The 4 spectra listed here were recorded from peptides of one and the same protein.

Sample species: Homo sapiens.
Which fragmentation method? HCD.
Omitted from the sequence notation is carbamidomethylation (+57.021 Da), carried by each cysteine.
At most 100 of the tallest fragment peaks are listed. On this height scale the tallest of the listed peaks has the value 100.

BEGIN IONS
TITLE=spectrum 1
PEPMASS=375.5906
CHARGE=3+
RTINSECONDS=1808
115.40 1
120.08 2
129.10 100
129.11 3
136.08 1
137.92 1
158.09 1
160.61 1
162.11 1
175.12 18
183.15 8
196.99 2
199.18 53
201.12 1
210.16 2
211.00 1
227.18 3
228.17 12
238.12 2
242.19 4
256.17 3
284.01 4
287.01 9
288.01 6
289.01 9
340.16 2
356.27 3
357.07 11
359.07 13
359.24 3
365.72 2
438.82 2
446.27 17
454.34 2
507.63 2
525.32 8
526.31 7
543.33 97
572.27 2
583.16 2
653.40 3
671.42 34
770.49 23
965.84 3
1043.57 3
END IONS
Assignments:
175.12 y1 +R
359.24 y3 +AL
446.27 y4 +S
543.33 y5 +P
671.42 y6 +K
770.49 y7 +V
227.18 b2 +LI
454.34 b4 +KV
158.09 y1-NH3
525.32 y5-H2O
199.18 a2
228.17 internal-KV
242.19 internal-IK
356.27 internal-KVK
129.11 immonium R
Best match: LIKVKPSALR
Probability correct: 0.99
Next best: none close

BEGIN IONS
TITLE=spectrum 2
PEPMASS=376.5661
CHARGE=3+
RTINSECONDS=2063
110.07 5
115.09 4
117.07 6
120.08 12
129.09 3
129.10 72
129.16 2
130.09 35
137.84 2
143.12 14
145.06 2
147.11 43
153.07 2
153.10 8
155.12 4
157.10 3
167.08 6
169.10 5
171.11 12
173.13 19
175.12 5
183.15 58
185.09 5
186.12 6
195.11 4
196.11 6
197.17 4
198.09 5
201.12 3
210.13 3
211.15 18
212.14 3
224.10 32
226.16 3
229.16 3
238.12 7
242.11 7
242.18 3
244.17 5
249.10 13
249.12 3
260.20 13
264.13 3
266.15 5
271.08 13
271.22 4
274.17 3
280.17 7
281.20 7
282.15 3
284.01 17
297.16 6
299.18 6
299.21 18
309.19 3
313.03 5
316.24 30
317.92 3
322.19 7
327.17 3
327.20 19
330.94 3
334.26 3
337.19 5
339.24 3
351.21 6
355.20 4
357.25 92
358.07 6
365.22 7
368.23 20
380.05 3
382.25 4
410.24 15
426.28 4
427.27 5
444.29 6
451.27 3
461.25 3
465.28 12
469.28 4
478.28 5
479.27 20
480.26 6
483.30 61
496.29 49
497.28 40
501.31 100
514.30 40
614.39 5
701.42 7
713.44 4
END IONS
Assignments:
147.11 y1 +K
260.20 y2 +I
357.25 y3 +P
444.29 y4 +S
501.31 y5 +G
614.39 y6 +L
701.42 y7 +S
186.12 b2 +KG
299.21 b3 +I
427.27 b4 +Q
514.30 b5 +S
129.10 y1-H2O
130.09 y1-NH3
339.24 y3-H2O
426.28 y4-H2O
483.30 y5-H2O
169.10 b2-NH3
281.20 b3-H2O
410.24 b4-NH3
496.29 b5-H2O
497.28 b5-NH3
271.22 a3
117.07 internal-GS-CO
143.12 internal-GI-CO
145.06 internal-GS
157.10 internal-SP-CO
167.08 internal-SP-H2O
171.11 internal-GI
173.13 internal-SL-CO
183.15 internal-PI-CO
185.09 internal-SP
201.12 internal-SL
211.15 internal-PI
224.10 internal-GSP-H2O
242.11 internal-GSP
299.18 internal-GIQ
355.20 internal-LGSP
Best match: KGIQSLGSPIK
Probability correct: 0.99
Next best: none close

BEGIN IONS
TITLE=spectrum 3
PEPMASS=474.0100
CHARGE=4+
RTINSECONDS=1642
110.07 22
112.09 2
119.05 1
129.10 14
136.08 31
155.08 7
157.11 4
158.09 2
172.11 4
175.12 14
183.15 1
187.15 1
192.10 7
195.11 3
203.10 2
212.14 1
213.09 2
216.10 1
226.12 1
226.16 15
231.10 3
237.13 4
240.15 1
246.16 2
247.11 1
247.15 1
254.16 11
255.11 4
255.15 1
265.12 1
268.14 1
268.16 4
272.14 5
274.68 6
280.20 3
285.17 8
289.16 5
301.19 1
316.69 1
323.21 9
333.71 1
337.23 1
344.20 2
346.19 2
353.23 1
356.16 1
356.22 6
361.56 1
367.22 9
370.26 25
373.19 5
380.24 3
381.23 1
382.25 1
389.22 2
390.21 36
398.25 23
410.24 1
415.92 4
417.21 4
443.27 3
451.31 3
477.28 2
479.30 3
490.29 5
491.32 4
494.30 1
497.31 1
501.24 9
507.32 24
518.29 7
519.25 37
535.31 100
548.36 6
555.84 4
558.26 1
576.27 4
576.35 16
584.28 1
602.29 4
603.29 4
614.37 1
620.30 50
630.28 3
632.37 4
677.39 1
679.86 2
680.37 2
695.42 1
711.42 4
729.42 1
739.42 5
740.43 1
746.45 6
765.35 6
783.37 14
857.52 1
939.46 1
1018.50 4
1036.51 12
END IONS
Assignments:
175.12 y1 +R
289.16 y2 +N
390.21 y3 +T
519.25 y4 +E
620.30 y5 +T
783.37 y6 +Y
939.46 y8 +GV
1036.51 y9 +P
679.86 y12²⁺ +PPK
285.17 b2 +RQ
398.25 b3 +I
535.31 b4 +H
268.16 b4²⁺
632.37 b5 +P
316.69 b5²⁺
729.42 b6 +P
857.52 b7 +K
555.84 b10²⁺ +PGV
157.11 y1-H2O
158.09 y1-NH3
272.14 y2-NH3
373.19 y3-NH3
501.24 y4-H2O
602.29 y5-H2O
765.35 y6-H2O
1018.50 y9-H2O
380.24 b3-H2O
381.23 b3-NH3
518.29 b4-NH3
370.26 a3
507.32 a4
155.08 internal-PG
195.11 internal-PP
203.10 internal-TE-CO
213.09 internal-TE-H2O
216.10 internal-TN
226.16 internal-PK
231.10 internal-TE
237.13 internal-YT-CO
247.11 internal-YT-H2O
265.12 internal-YT
323.21 internal-PPK
417.21 internal-PGVY
477.28 internal-PPKPG
479.30 internal-PKPGV
576.35 internal-PPKPGV
110.07 immonium H
112.09 immonium R-NH3
136.08 immonium Y
680.37 y12²⁺ isotope
Best match: RQIHPPKPGVYTETNR
Probability correct: 0.99
Next best: none close

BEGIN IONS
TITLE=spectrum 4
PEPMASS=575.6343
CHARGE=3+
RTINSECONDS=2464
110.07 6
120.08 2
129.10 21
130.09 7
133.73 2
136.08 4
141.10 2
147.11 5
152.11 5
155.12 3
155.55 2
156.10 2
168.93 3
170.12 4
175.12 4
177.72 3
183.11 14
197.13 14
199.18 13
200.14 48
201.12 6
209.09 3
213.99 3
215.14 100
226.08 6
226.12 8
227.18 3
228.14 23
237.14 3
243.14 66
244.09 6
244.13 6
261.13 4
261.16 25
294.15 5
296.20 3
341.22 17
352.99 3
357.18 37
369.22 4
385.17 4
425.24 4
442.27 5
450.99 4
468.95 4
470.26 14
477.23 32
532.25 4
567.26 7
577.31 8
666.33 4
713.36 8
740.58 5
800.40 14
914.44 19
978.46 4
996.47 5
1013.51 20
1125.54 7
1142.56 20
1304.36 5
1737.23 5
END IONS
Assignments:
147.11 y1 +K
261.16 y2 +N
477.23 y4 +SE
713.36 y6 +HV
800.40 y7 +S
914.44 y8 +N
1013.51 y9 +V
1142.56 y10 +E
243.14 b2 +LE
357.18 b3 +N
470.26 b4 +L
129.10 y1-H2O
130.09 y1-NH3
215.14 a2
442.27 a4
199.18 internal-LI-CO
200.14 internal-NL-CO
226.08 internal-EN-H2O
227.18 internal-LI
228.14 internal-NL
237.14 internal-HV
244.09 internal-EN
341.22 internal-NLI
110.07 immonium H
Best match: LENLIEVNSHVSENK
Probability correct: 0.99
Next best: none close

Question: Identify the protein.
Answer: Sciellin (SCEL, O95171).

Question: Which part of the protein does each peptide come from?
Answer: RQIHPPKPGVYTETNR (209-224), KGIQSLGSPIK (305-315), LIKVKPSALR (530-539), LENLIEVNSHVSENK (547-561).

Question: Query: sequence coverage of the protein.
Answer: 8% coverage, from 52 of 688 residues.